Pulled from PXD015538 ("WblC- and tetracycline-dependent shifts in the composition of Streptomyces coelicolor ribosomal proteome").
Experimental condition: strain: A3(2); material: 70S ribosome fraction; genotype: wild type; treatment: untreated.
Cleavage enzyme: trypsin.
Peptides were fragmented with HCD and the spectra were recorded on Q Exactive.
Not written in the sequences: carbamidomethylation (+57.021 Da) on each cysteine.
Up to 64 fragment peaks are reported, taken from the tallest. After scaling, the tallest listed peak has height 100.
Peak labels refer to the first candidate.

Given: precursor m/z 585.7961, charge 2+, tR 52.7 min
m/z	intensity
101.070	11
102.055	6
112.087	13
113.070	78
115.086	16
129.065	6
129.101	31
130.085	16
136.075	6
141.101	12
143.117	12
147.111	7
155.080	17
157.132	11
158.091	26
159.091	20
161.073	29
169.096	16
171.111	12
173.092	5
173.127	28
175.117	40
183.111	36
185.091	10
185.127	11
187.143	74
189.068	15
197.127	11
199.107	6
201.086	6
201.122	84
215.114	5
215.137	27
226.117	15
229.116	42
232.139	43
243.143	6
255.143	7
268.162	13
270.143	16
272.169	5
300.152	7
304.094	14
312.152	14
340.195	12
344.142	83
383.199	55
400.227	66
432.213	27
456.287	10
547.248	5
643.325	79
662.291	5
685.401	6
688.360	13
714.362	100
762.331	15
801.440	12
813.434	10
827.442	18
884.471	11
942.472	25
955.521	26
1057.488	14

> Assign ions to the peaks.
175.117 → y1
400.227 → y4
643.325 → y6
714.362 → y7
827.442 → y8
942.472 → y9
1057.488 → y10
229.116 → b2
344.142 → b3
158.091 → y1-NH3
383.199 → y4-NH3
201.122 → a2
101.070 → internal AG-CO
129.065 → internal AG
155.080 → internal PG
157.132 → internal LA-CO
185.127 → internal LA
226.117 → internal PGA
300.152 → internal DLA
112.087 → immonium R-NH3
159.091 → immonium W

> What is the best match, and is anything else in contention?
LDDLAGWPGAR
Estimated probability: 0.99